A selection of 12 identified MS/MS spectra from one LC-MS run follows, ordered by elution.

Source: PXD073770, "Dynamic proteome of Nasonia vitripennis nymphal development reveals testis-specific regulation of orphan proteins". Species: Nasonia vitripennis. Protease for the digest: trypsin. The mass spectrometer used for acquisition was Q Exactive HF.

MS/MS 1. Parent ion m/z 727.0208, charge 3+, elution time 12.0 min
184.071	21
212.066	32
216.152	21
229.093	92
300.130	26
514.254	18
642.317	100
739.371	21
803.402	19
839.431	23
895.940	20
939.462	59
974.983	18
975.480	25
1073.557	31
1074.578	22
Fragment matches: y10 at 1073.557, y14++ at 739.371, y15++ +Q at 803.402, y17++ +NA at 895.940, y18++ +S at 939.462, y19++ +A at 974.983, b2 +NN at 229.093, b3 +A at 300.130, b2-NH3 at 212.066, y19++ isotope at 975.480
Assignment: NNASNAQTTTTPVKNENGTSK selected as M+2
Certainty: 0.90
PTMs: none | Elemental formula: C86H145N29O37 | Monoisotopic mass: 2176.0356 Da | Observed mass: 2178.041 Da (M+2 peak)

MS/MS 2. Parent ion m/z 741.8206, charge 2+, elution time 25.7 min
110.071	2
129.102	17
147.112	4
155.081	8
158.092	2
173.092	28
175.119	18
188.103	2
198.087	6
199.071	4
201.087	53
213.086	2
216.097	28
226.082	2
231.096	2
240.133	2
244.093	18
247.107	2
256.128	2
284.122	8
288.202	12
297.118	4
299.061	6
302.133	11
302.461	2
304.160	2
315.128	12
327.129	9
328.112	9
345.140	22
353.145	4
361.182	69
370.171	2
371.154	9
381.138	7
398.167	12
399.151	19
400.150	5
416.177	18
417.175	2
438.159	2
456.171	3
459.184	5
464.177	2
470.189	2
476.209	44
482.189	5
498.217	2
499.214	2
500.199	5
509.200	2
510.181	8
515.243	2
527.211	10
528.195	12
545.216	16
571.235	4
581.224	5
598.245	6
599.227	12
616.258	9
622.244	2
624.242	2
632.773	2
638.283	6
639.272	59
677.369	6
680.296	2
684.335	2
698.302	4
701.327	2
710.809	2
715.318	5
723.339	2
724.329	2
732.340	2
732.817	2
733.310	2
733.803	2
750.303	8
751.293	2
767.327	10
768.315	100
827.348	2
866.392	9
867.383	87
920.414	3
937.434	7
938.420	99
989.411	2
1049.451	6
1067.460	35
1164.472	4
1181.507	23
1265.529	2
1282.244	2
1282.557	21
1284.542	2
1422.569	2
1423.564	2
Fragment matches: y1 +R at 175.119, y2 +E at 304.160, y3 +G at 361.182, y4 +N(deam) at 476.209, y5 +Y at 639.272, y6 +E at 768.315, y7 +V at 867.383, y8 +A at 938.420, y9 +E at 1067.460, y10 +N at 1181.507, y11 +T at 1282.557, b2 +AE at 201.087, b3 +T at 302.133, b4 +N at 416.177, b5 +E at 545.216, b6 +A at 616.258, b7 +V at 715.318, y1-NH3 at 158.092, y4-NH3 at 459.184, y5-NH3 at 622.244, y6-H2O at 750.303, y6-NH3 at 751.293, y8-H2O at 920.414, y9-H2O at 1049.451, y10-NH3 at 1164.472, y11-NH3 at 1265.529, y11-H2O++ at 632.773, b3-H2O at 284.122, b4-H2O at 398.167, b4-NH3 at 399.151, b5-H2O at 527.211, b5-NH3 at 528.195, b6-H2O at 598.245, b6-NH3 at 599.227, b7-NH3 at 698.302, b9-H2O at 989.411, a2 at 173.092, prec-H2O++ at 732.817, prec-NH3++ at 733.310, int(TN-CO) at 188.103, int(TN-H2O) at 198.087, int(ET-H2O) at 213.086, int(TN) at 216.097, int(NE-H2O) at 226.082, int(ET) at 231.096, int(NE) at 244.093, int(NEA-H2O) at 297.118, int(NEA) at 315.128, int(ETN-H2O) at 327.129, int(ETN) at 345.140
Assignment: AETNEAVEYN(deam)GER
Certainty: 0.99
PTMs: deamidation on N10 | Elemental formula: C60H91N17O27 | Monoisotopic mass: 1481.6270 Da | Taxon: Nasonia vitripennis | Observed mass: 1481.627 Da

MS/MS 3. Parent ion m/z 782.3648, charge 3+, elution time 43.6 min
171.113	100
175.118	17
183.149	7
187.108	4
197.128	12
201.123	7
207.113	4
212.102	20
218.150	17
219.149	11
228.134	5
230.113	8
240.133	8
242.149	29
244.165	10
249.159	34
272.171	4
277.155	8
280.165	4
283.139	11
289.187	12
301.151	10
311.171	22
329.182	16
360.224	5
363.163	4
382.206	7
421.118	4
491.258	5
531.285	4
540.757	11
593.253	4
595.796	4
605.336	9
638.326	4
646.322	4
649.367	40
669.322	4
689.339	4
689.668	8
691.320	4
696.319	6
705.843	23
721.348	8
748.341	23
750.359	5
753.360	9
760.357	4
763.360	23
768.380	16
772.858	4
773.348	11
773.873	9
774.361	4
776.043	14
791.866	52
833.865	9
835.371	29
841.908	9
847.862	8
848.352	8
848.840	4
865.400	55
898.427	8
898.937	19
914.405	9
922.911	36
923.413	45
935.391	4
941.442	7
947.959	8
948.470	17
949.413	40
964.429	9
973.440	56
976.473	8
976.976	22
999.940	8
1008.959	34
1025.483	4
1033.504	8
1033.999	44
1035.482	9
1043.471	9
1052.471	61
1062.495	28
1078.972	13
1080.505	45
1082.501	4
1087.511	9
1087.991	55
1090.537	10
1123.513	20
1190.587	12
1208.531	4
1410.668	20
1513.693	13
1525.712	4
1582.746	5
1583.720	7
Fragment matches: y2 +AK at 218.150, y3 +A at 289.187, y4 +A at 360.224, y6 +GN at 531.285, y7 +C(cam) at 691.320, y8 +G at 748.341, y9 +S at 835.371, y10 +N at 949.413, y11 +L at 1062.495, y12 +K at 1190.587, y12++ at 595.796, y14 +GY at 1410.668, y14++ at 705.843, y15 +N(deam) at 1525.712, y16 +G at 1582.746, y16++ at 791.866, y17++ +F at 865.400, y18++ +D at 922.911, y19++ +T at 973.440, y20++ +A at 1008.959, y21++ +S at 1052.471, y22++ +A at 1087.991, y23++ +A at 1123.513, b2 +VA at 171.113, b3 +A at 242.149, b4 +S at 329.182, b8 at 763.360, y2-NH3 at 201.123, y18-NH3++ at 914.405, y19-H2O++ at 964.429, y20-H2O++ at 999.940, y21-H2O++ at 1043.471, y22-H2O++ at 1078.972, b4-H2O at 311.171, b5-H2O at 382.206, int(AAS-H2O) at 212.102, int(LN) at 228.134, int(AAS) at 230.113, int(AASA) at 301.151, y18++ isotope at 923.413
Assignment: VAASATDFGN(deam)GYKLNSGC(cam)GNAAAK
Certainty: 0.99
PTMs: deamidation on N10 and carbamidomethylation on C18 | Elemental formula: C98H153N29O36S | Monoisotopic mass: 2344.0754 Da | Taxon: Nasonia vitripennis | Observed mass: 2344.073 Da

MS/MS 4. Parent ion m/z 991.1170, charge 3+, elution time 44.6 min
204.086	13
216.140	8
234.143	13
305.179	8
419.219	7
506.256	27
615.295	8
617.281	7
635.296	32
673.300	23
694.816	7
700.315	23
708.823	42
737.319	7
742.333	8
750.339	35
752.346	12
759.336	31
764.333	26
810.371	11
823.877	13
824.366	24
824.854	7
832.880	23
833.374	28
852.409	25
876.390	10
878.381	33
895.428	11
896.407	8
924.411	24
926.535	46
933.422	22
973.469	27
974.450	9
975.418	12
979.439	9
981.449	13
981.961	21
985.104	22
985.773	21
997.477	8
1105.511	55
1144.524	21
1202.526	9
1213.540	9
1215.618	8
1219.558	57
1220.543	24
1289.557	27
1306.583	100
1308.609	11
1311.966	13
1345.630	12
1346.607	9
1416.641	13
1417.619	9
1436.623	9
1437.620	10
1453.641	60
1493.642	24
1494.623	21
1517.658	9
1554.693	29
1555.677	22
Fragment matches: y2 +SK at 234.143, y3 +A at 305.179, y4 +N at 419.219, y5 +S at 506.256, y6 +E at 635.296, y7 +E at 764.333, y8 +N at 878.381, y10 +LN at 1105.511, y11 +N at 1219.558, y12 +S at 1306.583, y13 +F at 1453.641, y14 +T at 1554.693, b5 at 615.295, b6 +H at 752.346, b8 +GS at 896.407, b9 +T at 997.477, b10 +F at 1144.524, b12++ +SN at 673.300, b13 +A at 1416.641, b13++ at 708.823, b14 +T at 1517.658, b14++ at 759.336, b15++ +F at 832.880, b16++ +S at 876.390, b17++ +N at 933.422, y6-H2O at 617.281, y9-NH3 at 975.418, y11-NH3 at 1202.526, y12-NH3 at 1289.557, y13-NH3 at 1436.623, b9-H2O at 979.439, b11-H2O at 1213.540, b13-NH3++ at 700.315, b14-H2O++ at 750.339, b15-H2O++ at 823.877, b15-NH3++ at 824.366, b17-H2O++ at 924.411, b18-NH3++ at 981.449, prec-NH3+++ at 985.104, y13-NH3 isotope at 1437.620
Assignment: KEEIDHGSTFSNATFSNLNNEESNASK selected as M+1
Certainty: 0.99
PTMs: none | Elemental formula: C123H188N36O50 | Monoisotopic mass: 2969.3275 Da | Taxon: Nasonia vitripennis | Observed mass: 2970.329 Da (M+1 peak)

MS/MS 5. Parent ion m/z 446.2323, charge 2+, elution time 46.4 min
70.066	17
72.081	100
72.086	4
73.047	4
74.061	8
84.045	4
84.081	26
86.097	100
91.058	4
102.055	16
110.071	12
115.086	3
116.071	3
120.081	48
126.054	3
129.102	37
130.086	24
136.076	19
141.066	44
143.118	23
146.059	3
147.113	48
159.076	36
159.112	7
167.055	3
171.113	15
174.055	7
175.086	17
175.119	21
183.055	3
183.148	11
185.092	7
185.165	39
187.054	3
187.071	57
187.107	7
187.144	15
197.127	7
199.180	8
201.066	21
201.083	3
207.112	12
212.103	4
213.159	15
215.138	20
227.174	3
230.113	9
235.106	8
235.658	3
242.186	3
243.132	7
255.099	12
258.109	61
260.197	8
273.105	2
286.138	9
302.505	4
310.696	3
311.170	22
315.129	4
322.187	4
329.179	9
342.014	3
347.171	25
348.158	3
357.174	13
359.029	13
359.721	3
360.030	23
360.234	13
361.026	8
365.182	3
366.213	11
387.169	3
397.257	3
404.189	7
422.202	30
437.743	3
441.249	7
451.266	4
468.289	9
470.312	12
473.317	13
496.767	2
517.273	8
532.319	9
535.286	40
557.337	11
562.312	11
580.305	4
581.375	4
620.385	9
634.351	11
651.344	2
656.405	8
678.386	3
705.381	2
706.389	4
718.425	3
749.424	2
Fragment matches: y1 +K at 147.113, y2 +W(diox) at 365.182, y3 +G at 422.202, y4 +I at 535.286, y5 +V at 634.351, y6 +A at 705.381, b2 +AD at 187.071, b3 +A at 258.109, b4 +V at 357.174, y1-H2O at 129.102, y1-NH3 at 130.086, y2-H2O at 347.171, y2-NH3 at 348.158, y3-H2O at 404.189, y4-H2O at 517.273, a2 at 159.076, a3 at 230.113, a4 at 329.179, int(DAV) at 286.138, V immonium at 72.081, K-NH3 immonium at 84.081, L/I immonium at 86.097
Assignment: ADAVIGW(diox)K
Certainty: 0.90
PTMs: dioxidation on W7 | Elemental formula: C40H62N10O13 | Monoisotopic mass: 890.4498 Da | Taxon: Nasonia vitripennis | Observed mass: 890.450 Da

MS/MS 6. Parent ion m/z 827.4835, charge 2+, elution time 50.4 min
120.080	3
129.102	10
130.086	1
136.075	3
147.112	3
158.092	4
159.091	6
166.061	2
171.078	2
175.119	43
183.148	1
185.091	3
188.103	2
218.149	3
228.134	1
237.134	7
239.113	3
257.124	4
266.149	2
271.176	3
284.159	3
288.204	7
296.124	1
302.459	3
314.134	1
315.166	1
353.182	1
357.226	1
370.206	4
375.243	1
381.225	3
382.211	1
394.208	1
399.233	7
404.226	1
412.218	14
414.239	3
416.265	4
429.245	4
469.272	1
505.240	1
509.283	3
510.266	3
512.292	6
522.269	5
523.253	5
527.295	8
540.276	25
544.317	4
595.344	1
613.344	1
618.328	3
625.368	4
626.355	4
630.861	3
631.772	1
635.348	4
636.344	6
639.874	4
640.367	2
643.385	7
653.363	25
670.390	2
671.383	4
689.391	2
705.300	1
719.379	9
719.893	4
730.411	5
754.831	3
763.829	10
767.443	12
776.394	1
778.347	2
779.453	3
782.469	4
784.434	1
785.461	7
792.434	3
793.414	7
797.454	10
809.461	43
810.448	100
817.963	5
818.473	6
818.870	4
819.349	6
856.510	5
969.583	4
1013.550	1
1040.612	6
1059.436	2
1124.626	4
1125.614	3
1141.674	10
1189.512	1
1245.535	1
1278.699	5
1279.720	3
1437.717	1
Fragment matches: y1 +R at 175.119, y6 at 643.385, y8 +NV at 856.510, y9 +L at 969.583, y10 +A at 1040.612, y11 +T at 1141.674, y12++ +H at 639.874, y13++ +V at 689.391, b3 +KFV at 375.243, b4 +H at 512.292, b5 +T at 613.344, b7 +AL at 797.454, b7++ at 399.233, y1-NH3 at 158.092, y6-NH3 at 626.355, y11-NH3 at 1124.626, y12-H2O++ at 630.861, b3-H2O at 357.226, b5-H2O at 595.344, b7-H2O at 779.453, prec-H2O++ at 817.963, prec-NH3++ at 818.473, F immonium at 120.080
Assignment: KFVHTALNVGLLANR selected as M+1
Certainty: 0.99
PTMs: none | Elemental formula: C75H125N23O19 | Monoisotopic mass: 1651.9522 Da | Taxon: Nasonia vitripennis | Observed mass: 1652.952 Da (M+1 peak)

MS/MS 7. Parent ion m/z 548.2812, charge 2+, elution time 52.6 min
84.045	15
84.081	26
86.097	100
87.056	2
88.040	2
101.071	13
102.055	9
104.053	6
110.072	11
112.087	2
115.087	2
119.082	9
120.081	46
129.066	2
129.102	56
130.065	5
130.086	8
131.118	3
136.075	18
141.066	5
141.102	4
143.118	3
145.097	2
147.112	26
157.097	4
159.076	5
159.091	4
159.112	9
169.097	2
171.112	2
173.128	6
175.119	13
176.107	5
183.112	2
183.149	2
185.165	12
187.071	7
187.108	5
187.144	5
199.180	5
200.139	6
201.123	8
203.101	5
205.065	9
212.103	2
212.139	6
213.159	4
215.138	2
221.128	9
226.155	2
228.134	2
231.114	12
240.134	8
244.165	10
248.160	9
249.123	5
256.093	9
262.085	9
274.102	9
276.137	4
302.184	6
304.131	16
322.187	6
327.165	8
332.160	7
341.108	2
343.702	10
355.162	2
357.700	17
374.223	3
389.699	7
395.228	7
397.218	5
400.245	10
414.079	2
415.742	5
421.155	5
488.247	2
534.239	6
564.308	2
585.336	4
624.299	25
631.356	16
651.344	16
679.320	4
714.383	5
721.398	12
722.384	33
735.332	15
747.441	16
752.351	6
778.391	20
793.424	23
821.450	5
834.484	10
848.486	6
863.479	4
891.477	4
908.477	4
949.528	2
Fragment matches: y1 +R at 175.119, y2 +F at 322.187, y4 +LE at 564.308, y5 +S at 651.344, y6 +A at 722.384, y7 +V at 821.450, y8 +S at 908.477, b2 +AD at 187.071, b3 +S at 274.102, b3-H2O at 256.093, b4-H2O at 355.162, a2 at 159.076, E-H2O immonium at 84.045, L/I immonium at 86.097, D immonium at 88.040, E immonium at 102.055, R-NH3 immonium at 112.087, F immonium at 120.081
Assignment: ADSVASLEFR selected as M+1
Certainty: 0.95
PTMs: none | Elemental formula: C47H75N13O17 | Monoisotopic mass: 1093.5404 Da | Observed mass: 1094.548 Da (M+1 peak)

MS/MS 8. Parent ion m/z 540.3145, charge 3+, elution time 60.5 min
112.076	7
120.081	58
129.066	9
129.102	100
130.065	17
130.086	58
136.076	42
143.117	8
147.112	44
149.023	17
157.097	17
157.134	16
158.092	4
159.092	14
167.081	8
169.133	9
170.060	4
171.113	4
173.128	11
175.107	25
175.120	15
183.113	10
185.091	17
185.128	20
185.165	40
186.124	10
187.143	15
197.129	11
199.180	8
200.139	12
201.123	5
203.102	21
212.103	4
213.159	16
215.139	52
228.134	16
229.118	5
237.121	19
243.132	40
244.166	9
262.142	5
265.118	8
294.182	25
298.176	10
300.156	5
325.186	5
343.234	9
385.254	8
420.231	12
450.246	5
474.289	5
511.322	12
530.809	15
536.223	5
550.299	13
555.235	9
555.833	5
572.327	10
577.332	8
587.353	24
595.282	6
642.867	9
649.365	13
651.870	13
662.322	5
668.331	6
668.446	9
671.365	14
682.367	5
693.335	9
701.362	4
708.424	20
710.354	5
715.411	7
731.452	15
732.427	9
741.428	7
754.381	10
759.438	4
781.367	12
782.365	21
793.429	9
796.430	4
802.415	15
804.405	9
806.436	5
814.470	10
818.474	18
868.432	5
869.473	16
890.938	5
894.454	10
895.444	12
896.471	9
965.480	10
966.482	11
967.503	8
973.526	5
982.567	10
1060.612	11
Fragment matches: y1 +K at 147.112, y2 +F at 294.182, y6 at 731.452, y7 +S at 818.474, y10 +GGK at 1060.612, y10++ at 530.809, y11++ +L at 587.353, y12++ +E at 651.870, y13++ +L at 708.424, b2 +TT at 203.102, y1-H2O at 129.102, y1-NH3 at 130.086, y12-H2O++ at 642.867, b2-H2O at 185.091, b3-H2O at 298.176, b9-H2O at 869.473, b10-NH3 at 967.503, a2 at 175.107, int(LGG) at 228.134, int(ELG) at 300.156, int(PNI) at 325.186, F immonium at 120.081
Assignment: TTLELGGKSPNIIFK selected as M+1
Certainty: 0.99
PTMs: none | Elemental formula: C74H124N18O22 | Monoisotopic mass: 1616.9138 Da | Taxon: Nasonia vitripennis | Observed mass: 1617.922 Da (M+1 peak)

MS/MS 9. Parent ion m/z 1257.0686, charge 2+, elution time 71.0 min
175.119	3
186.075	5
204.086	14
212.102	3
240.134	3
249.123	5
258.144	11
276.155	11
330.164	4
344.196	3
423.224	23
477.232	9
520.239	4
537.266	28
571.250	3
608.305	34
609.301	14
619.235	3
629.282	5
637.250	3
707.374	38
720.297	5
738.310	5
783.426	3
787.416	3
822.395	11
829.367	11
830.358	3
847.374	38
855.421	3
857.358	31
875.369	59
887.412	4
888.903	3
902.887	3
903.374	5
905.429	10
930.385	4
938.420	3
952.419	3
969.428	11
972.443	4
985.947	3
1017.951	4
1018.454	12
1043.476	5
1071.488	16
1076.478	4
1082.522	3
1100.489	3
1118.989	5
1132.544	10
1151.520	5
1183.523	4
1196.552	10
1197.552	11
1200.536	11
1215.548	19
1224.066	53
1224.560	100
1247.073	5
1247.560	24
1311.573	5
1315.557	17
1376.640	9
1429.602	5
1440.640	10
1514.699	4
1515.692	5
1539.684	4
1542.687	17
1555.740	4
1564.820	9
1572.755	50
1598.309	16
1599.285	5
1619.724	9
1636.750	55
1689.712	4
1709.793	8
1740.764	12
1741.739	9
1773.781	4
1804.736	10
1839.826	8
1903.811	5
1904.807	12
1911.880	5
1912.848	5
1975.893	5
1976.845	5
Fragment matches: y2 +EK at 276.155, y3 +F at 423.224, y4 +N at 537.266, y5 +A at 608.305, y6 +V at 707.374, y7 +D at 822.395, y8 +M(ox) at 969.428, y9 +I at 1082.522, y10 +N at 1196.552, y11 +D at 1311.573, y12 +E at 1440.640, y13 +V at 1539.684, y14 +P at 1636.750, y15 +H at 1773.781, y15++ at 887.412, y17++ +C(cam)T at 1017.951, b2 +FT at 249.123, b4 +ID at 477.232, b6 +C(cam)T at 738.310, b7 +H at 875.369, b8 +P at 972.443, b9 +V at 1071.488, b10 +E at 1200.536, b11 +D at 1315.557, b12 +N at 1429.602, b13 +I at 1542.687, b14 +M(ox) at 1689.712, b15 +D at 1804.736, b15++ at 902.887, b16 +V at 1903.811, b16++ at 952.419, y2-H2O at 258.144, y4-NH3 at 520.239, y8-CH4SO at 905.429, y12-CH4SO at 1376.640, y14-CH4SO at 1572.755, y14-NH3 at 1619.724, y17-CH4SO++ at 985.947, b3-H2O at 344.196, b6-H2O at 720.297, b7-H2O at 857.358, b16-CH4SO at 1839.826, a7 at 847.374, a13 at 1514.699, prec-CH4SO++ at 1224.066, prec-H2O++ at 1247.073, prec-NH3++ at 1247.560, int(TID) at 330.164, y17++ isotope at 1018.454, y10 isotope at 1197.552, prec-CH4SO++ isotope at 1224.560, a13 isotope at 1515.692, b16 isotope at 1904.807
Assignment: FTIDC(cam)THPVEDNIM(ox)DVANFEK selected as M+2
Certainty: 0.99
PTMs: carbamidomethylation on C5 and oxidation on M14 | Elemental formula: C108H163N27O38S2 | Monoisotopic mass: 2510.1094 Da | Taxon: Nasonia vitripennis | Observed mass: 2512.123 Da (M+2 peak)

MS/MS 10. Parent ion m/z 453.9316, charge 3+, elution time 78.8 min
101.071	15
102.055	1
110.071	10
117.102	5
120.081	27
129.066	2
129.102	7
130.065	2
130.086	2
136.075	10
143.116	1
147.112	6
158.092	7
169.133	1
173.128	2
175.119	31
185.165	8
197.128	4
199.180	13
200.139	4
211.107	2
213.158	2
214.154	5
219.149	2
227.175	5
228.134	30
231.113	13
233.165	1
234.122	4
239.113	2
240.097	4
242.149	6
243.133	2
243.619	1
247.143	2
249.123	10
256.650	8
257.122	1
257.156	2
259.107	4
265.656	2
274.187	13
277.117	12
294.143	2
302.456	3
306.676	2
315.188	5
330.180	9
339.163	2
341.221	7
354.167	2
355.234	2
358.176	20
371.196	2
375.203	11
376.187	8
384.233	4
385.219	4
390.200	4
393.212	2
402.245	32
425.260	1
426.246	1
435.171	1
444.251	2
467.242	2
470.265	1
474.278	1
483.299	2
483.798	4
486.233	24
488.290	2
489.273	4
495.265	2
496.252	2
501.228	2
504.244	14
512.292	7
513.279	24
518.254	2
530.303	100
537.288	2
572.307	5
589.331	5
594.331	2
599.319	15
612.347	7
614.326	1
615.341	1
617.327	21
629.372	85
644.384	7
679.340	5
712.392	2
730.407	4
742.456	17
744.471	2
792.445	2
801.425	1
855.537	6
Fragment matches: y1 +R at 175.119, y2 +V at 274.187, y3 +Q at 402.245, y4 +Q at 530.303, y4++ at 265.656, y5 +V at 629.372, y5++ at 315.188, y6 +L at 742.456, y7 +L at 855.537, b2 +EF at 277.117, b3 +V at 376.187, b4 +Q at 504.244, b5 +L at 617.327, b6 +L at 730.407, y1-NH3 at 158.092, y3-H2O at 384.233, y3-NH3 at 385.219, y4-H2O at 512.292, y4-NH3 at 513.279, y5-NH3 at 612.347, y5-NH3++ at 306.676, b2-H2O at 259.107, b3-H2O at 358.176, b4-H2O at 486.233, b5-H2O at 599.319, a1 at 102.055, a2 at 249.123, a5 at 589.331, int(LV-CO) at 185.165, int(LL-CO) at 199.180, int(VQ-CO) at 200.139, int(LV) at 213.158, int(QL-CO) at 214.154, int(FV-CO) at 219.149, int(LL) at 227.175, int(VQ) at 228.134, int(QL) at 242.149, int(FV) at 247.143, int(QQ) at 257.122, int(QLL) at 355.234, int(FVQ) at 375.203, Q immonium at 101.071, F immonium at 120.081
Assignment: EFVQLLVQQVR selected as M+1
Certainty: 0.99
PTMs: none | Elemental formula: C62H103N17O17 | Monoisotopic mass: 1357.7718 Da | Taxon: Nasonia vitripennis | Observed mass: 1358.773 Da (M+1 peak)

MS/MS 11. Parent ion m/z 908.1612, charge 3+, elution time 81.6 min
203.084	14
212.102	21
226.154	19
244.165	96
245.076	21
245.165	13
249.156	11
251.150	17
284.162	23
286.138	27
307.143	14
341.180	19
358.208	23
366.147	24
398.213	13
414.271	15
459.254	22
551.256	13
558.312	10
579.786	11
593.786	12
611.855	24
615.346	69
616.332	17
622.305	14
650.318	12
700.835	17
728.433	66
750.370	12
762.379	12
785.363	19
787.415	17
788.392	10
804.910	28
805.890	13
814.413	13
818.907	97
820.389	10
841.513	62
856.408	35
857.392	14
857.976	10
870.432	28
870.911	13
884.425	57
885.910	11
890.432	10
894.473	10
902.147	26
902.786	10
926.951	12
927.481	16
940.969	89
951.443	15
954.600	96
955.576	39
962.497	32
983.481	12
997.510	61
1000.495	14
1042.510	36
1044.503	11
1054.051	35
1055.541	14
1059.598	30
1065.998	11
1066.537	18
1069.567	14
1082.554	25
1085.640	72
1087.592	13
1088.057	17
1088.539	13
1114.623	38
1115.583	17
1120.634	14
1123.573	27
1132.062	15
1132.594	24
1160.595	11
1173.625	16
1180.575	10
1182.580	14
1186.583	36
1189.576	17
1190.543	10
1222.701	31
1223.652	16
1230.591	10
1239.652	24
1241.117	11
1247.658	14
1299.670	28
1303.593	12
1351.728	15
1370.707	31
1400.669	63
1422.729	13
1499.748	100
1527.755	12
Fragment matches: y2 +PK at 244.165, y3 +N at 358.208, y4 +T at 459.254, y6 +GV at 615.346, y7 +L at 728.433, y8 +I at 841.513, y9 +L at 954.600, y10 +M at 1085.640, y11 +H at 1222.701, y11++ at 611.855, y12 +E at 1351.728, b10 at 1000.495, b11 +W at 1186.583, b12 +L at 1299.670, b13 +A at 1370.707, b14 +E at 1499.748, b14++ at 750.370, b15++ +H at 818.907, b16++ +M at 884.425, b17++ +L at 940.969, b18++ +I at 997.510, b19++ +L at 1054.051, b20++ +G at 1082.554, b23++ +VTN at 1239.652, y2-H2O at 226.154, y22-H2O++ at 1223.652, b4-H2O at 341.180, b10-NH3 at 983.481, b21-NH3++ at 1123.573, b22-H2O++ at 1173.625, prec-NH3+++ at 902.147, int(NP) at 212.102, int(DE) at 245.076
Assignment: IGSTIARDEGWLAEHMLILGVTNPK selected as M+1
Certainty: 0.90
PTMs: none | Elemental formula: C121H197N33O36S | Monoisotopic mass: 2720.4320 Da | Taxon: Nasonia vitripennis | Observed mass: 2721.462 Da (M+1 peak)

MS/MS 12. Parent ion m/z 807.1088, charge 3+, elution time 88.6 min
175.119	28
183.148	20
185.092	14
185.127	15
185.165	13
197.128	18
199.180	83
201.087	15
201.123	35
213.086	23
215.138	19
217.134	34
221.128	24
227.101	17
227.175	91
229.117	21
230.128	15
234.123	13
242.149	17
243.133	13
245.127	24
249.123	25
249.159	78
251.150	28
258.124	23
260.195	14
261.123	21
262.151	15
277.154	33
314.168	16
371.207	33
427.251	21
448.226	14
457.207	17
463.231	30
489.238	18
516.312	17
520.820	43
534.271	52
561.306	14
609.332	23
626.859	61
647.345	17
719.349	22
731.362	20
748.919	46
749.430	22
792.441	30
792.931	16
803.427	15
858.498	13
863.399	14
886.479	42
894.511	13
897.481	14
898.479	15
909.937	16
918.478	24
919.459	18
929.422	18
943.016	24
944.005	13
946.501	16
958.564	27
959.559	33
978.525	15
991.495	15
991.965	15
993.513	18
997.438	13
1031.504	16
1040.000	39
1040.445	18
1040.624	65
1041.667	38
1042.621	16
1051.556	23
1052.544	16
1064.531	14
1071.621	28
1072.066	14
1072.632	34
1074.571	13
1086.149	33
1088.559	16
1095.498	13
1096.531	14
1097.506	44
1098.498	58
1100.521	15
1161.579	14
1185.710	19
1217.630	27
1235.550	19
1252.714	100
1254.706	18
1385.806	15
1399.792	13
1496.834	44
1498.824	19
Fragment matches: y2 +LK at 260.195, y9 at 1040.624, y9++ at 520.820, y11 +PD at 1252.714, y11++ at 626.859, y12 +F at 1399.792, y13 +P at 1496.834, y13++ at 748.919, y14++ +S at 792.441, y16++ +ST at 886.479, y17++ +L at 943.016, y18++ +A at 978.525, b2 +YL at 277.154, b3 +W at 463.231, b4 +A at 534.271, b5 +L at 647.345, a2 at 249.159, int(LWA) at 371.207, int(PFPD) at 457.207
Assignment: YLWALSTSPFPDPDIIKDVLK selected as M+1
Certainty: 0.99
PTMs: none | Elemental formula: C116H176N24O32 | Monoisotopic mass: 2417.2882 Da | Taxon: Nasonia vitripennis | Observed mass: 2418.305 Da (M+1 peak)